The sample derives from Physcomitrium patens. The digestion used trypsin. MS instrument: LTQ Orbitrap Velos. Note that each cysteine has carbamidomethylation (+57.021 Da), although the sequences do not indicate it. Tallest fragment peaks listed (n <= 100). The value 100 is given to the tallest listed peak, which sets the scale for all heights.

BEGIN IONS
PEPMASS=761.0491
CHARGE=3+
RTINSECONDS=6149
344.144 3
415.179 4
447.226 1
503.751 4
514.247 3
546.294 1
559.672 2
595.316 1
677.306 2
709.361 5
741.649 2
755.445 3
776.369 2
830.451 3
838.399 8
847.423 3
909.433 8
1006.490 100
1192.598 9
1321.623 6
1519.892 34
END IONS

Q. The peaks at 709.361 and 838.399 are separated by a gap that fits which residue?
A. The gap amounts to 129.038; the matching residue is glutamate (E) at residue mass 129.043.

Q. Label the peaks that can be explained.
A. {"344.144": "b3", "415.179": "b4", "447.226": "y4", "503.751": "y9++", "514.247": "b5", "546.294": "y5", "677.306": "b6", "709.361": "y6", "776.369": "b7", "838.399": "y7", "847.423": "b8", "909.433": "y8", "1006.490": "y9", "1192.598": "y11", "1321.623": "y12"}

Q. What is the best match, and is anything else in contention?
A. DDLAVYVALESVPAEYVNASR
Conf.: 0.99

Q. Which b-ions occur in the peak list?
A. b3, b4, b5, b6, b7 and b8.

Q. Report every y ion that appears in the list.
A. y4, y5, y6, y7, y8, y9, y11 and y12.